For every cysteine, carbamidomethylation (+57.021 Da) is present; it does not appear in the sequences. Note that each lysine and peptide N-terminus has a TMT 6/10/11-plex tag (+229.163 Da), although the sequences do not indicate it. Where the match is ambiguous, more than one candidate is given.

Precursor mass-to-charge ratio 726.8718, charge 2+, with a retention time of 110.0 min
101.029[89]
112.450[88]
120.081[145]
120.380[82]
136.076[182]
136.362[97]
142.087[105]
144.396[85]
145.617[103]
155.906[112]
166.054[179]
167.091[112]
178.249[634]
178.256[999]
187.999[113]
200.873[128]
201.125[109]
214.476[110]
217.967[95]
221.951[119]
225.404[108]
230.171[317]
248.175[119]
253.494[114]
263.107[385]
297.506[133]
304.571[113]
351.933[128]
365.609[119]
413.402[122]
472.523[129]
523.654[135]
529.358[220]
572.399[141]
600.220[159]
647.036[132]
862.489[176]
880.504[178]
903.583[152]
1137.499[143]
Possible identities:
1. LSVYTSFYPM[+15.9949] | low, 60%
Peaks accounted for: 120.081 (imm F), 136.076 (imm Y), 166.054 (y1), 230.171 (tag ion), 263.107 (y2), 529.358 (b3), 862.489 (b6-H2O), 880.504 (b6)

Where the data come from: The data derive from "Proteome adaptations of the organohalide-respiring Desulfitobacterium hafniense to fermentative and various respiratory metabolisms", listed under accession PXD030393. Sampled organism(s): Desulfitobacterium hafniense DCB-2. The sample: strain: DCB-2; material: cells; extract: OFF-Gel peptide fraction; fraction: 06. Digestion was done with trypsin. Spectra were acquired by HCD fragmentation; the instrument was Orbitrap Fusion Lumos.